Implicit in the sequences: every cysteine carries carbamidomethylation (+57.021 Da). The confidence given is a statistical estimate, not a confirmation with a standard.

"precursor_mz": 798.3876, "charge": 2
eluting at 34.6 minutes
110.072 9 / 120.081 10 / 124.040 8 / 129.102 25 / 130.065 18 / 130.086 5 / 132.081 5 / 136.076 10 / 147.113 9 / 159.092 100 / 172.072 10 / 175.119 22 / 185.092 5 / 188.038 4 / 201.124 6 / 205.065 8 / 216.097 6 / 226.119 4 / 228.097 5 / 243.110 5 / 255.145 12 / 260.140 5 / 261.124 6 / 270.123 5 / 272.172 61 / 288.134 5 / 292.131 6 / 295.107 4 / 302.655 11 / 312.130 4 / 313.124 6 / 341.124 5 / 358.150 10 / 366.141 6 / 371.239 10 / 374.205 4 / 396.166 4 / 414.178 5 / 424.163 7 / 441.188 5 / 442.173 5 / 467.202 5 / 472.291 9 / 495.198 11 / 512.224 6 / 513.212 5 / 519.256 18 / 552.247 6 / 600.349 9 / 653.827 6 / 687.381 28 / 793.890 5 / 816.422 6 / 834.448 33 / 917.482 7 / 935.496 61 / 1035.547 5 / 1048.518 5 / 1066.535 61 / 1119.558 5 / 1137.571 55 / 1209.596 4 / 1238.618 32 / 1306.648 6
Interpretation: GNWTAMTFSQTVPR (99%)
Chemical formula: C70H106N20O21S
Calculated monoisotopic mass: 1594.7562 Da
Matched intensity: 70%
Backbone bonds with an ion: 12 of 13
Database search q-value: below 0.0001
Protein match: Galectin carbohydrate recognition domain (EmuJ_000226500, A0A087W1R9)
Position in protein: 69-82
Organism: Echinococcus multilocularis
Precursor neutral mass: 1594.761 Da
Stretches of unproven order: G1-N2
Identified fragments: Imm-F (120.081) | Imm-W (159.092) | b2 (172.072) | y1 (175.119) | internal TV (201.124) | internal SQ (216.097) | y2-NH3 (255.145) | internal WT-CO (260.140) | internal WT-H2O (270.123) | y2 (272.172) | internal WT (288.134) | b3-NH3 (341.124) | b3 (358.150) | y3 (371.239) | b4-H2O (441.188) | b4-NH3 (442.173) | y4 (472.291) | b5-H2O (512.224) | b5-NH3 (513.212) | y5 (600.349) | y6 (687.381) | y7 (834.448) | y8-H2O (917.482) | y8 (935.496) | y9-H2O (1048.518) | y9 (1066.535) | y10-H2O (1119.558) | y10 (1137.571) | y11 (1238.618)

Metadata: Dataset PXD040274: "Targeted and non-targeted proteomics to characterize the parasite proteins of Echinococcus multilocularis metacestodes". The specimen is from Echinococcus multilocularis. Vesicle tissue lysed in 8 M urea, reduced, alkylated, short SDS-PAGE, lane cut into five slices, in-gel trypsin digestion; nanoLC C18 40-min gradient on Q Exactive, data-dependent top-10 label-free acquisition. Conditions of this sample: material: metacestode vesicle tissue; method: nanoLC C18, Q Exactive, data-dependent label-free. Cleavage enzyme: trypsin. The peptide ions were fragmented by HCD.